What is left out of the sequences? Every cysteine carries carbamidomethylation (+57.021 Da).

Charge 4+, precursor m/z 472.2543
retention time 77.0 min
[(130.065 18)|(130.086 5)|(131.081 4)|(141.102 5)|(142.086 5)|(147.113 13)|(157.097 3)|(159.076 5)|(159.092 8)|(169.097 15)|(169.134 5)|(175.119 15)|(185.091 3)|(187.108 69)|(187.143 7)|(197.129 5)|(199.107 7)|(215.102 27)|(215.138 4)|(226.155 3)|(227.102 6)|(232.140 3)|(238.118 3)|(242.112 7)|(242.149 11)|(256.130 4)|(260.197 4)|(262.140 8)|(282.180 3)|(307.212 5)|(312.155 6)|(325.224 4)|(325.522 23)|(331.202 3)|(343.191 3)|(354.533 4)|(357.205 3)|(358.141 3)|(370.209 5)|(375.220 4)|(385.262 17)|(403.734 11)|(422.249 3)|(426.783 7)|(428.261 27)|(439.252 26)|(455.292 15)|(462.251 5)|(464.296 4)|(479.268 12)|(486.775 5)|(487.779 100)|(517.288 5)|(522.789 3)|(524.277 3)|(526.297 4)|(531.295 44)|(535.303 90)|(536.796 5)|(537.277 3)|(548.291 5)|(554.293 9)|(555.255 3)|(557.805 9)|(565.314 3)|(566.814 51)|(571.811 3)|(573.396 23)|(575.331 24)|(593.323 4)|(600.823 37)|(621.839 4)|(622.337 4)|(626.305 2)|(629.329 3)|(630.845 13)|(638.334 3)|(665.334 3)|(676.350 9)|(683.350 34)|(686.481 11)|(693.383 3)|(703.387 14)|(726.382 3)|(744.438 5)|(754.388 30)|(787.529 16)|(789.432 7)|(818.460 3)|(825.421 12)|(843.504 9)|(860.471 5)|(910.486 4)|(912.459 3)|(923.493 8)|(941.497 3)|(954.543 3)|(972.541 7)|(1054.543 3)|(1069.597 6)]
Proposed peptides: {"KPVDWGAASPAIQSFRR": "99%"}
Theoretical neutral mass: 1884.9959 Da | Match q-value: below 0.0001 | Protein match: Gamma-crystallin S (Crygs, O35486) | Location: 159-175 | Species: Mus musculus
Marked peaks:
int(AS-CO)	131.081
int(PA-CO)	141.102
int(SP-CO)	157.097
int(AS)	159.076
imm W	159.092
int(PA)	169.097
int(PV-CO)	169.134
y1	175.119
int(SP)	185.091
int(PV)	197.129
b2	226.155
int(ASP-H2O)	238.118
int(IQ)	242.149
int(ASP)	256.130
int(PAI)	282.180
b3-H2O	307.212
int(PVD)	312.155
b3	325.224
y8+++	325.522
y9+++	354.533
y6++	403.734
y7++	439.252
y8-NH3++	479.268
y8++	487.779
y9++	531.295
y4-NH3	548.291
y15+++	554.293
int(PVDWG)	555.255
y10-H2O++	557.805
y4	565.314
y10++	566.814
y11-H2O++	593.323
y12-H2O++	621.839
y12-H2O++ iso1	622.337
y12++	630.845
b6-H2O	665.334
y5-NH3	676.350
b6	683.350
y5	693.383
b7	754.388
y6-NH3	789.432
b8	825.421
y7-NH3	860.471
b9	912.459
Likely co-fragmented peptide: DVMPEVNRVLDK (3+), giving y1 147.113, b2 215.102, y2 262.140, y3 375.220, y6 744.438, y7 843.504, y8 972.541, y9 1069.597

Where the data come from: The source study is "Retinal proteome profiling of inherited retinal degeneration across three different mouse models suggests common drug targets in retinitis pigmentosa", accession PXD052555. Sample origin: Mus musculus. Proteolytic enzyme: trypsin. MS/MS on Q Exactive, fragmentation by HCD.